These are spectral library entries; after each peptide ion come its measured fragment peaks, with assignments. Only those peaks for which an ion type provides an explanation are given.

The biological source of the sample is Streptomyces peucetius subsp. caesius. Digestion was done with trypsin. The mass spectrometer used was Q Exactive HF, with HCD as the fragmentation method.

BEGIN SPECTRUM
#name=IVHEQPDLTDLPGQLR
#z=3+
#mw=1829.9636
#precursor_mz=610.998
Mass  intensity  label
158.093  58  y1-NH3
175.119  266  y1
283.140  141  int PGQ
285.672  203  y5^2
288.203  60  y2
350.219  86  b3
399.231  232  y3-NH3
410.204  52  b7^2
473.284  183  y4
479.262  81  b4
553.308  77  y5-NH3
570.336  999  y5
607.325  220  b5
683.423  121  y6
798.453  108  y7
802.380  65  b7-NH3
819.401  134  b7
899.490  74  y8
932.479  74  b8
1148.556  132  b10
END SPECTRUM
Assignment confidence: high